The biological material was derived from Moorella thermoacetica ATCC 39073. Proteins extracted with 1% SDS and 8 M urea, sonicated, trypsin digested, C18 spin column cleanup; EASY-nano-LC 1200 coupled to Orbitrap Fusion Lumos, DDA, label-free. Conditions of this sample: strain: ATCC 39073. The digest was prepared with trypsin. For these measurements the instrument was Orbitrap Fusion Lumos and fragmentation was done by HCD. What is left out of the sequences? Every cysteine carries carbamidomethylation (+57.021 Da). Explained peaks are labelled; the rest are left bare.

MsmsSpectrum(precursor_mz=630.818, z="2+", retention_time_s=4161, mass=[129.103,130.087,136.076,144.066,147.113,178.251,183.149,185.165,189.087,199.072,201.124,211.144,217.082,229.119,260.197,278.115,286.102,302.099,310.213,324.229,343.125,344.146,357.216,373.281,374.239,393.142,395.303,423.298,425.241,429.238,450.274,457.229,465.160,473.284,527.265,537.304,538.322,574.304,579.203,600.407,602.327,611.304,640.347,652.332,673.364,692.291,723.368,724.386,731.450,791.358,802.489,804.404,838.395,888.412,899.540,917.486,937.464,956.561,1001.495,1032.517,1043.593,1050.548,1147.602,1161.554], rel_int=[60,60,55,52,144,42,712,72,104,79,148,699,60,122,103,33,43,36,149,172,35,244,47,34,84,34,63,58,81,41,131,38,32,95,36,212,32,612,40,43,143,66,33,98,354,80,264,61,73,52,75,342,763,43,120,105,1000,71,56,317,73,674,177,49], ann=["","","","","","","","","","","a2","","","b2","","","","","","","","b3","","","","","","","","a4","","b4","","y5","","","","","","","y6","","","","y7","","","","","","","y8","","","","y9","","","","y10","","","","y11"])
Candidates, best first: {"VEDLMAEVAAGR": "near certain"}
PTMs: none
Molecular formula: C52H89N15O19S
Matched intensity: 20%
Bond coverage: 7 of 11
Neutral mass: 1259.621 Da
Further peaks fit a co-eluting peptide: LPLVDADYNLK, charge 2, m/z 630.84; its peaks: y1 147.113, b2 211.144, y2 260.197, b3 324.229, y3 374.239, b4 423.298, y4 537.304, b5 538.322, y5 652.332, y6 723.368, b7 724.386, y7 838.395, y8 937.464, b9 1001.495, y9 1050.548, y10 1147.602